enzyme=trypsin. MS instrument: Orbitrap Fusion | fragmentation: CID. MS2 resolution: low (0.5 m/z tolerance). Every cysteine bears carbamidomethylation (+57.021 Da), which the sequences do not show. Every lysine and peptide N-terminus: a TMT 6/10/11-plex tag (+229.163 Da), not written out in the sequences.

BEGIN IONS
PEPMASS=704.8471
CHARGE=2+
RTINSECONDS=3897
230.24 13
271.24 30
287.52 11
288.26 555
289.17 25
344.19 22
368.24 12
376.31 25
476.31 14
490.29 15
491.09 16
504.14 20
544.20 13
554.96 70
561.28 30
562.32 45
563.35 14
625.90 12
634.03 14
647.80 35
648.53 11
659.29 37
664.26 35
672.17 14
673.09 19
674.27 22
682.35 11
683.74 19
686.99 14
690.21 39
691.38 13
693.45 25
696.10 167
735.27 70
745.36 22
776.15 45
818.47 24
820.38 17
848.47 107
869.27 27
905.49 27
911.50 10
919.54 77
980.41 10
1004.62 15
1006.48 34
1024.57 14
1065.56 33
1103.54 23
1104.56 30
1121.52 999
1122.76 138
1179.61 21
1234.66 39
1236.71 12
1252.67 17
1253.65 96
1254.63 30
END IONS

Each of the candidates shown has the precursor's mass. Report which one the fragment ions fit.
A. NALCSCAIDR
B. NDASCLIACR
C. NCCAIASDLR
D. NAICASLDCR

C

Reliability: 99%
Assignments:
288.26,y2
490.29,y4
561.28,y5
745.36,y7
905.49,y8
1065.56,y9
344.19,b1
504.14,b2
664.26,b3
735.27,b4
848.47,b5
919.54,b6
1006.48,b7
1121.52,b8
1234.66,b9
271.24,y2-NH3
1103.54,b8-H2O
1104.56,b8-NH3
696.10,precursor-H2O(2+)